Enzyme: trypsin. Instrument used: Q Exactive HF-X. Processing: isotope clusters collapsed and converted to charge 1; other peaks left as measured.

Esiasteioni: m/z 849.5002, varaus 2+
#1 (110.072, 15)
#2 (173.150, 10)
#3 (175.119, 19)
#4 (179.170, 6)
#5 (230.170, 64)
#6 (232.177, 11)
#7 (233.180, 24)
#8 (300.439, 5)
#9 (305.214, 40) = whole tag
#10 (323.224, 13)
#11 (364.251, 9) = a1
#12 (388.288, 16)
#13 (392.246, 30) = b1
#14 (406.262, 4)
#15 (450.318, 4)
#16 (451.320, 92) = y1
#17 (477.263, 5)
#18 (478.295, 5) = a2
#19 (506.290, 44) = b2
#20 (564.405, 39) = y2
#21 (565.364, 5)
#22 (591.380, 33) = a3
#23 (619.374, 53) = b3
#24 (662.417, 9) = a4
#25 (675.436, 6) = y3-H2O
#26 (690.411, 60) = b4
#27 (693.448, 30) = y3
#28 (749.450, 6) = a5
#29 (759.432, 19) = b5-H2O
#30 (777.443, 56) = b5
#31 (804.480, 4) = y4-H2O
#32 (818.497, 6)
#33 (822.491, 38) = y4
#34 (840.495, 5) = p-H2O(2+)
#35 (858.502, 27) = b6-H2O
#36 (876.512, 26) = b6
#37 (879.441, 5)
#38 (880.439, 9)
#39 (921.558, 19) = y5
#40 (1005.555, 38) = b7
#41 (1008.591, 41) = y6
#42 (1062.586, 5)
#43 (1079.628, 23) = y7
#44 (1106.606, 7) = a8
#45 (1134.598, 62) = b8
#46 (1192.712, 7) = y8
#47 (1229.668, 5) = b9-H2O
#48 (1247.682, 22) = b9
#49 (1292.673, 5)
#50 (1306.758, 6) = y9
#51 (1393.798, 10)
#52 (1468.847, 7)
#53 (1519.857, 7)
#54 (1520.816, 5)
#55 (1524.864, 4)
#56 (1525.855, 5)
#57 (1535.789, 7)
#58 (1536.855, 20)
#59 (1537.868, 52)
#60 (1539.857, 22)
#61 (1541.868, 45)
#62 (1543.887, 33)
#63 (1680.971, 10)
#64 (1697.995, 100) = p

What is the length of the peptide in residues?
Its length is 10 residues.

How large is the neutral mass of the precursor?
The m/z less the proton mass (1.00728), all multiplied by 2, is 1696.986 Da.

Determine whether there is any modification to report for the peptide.
Yes. Modification entry: a TMTpro tag on the N-terminus and a TMTpro tag on K10.

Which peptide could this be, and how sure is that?
[TMTpro]-SNLASVEELK[TMTpro] - very strong, 99%

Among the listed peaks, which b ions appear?
b1, b2, b3, b4, b5, b6, b7, b8 and b9.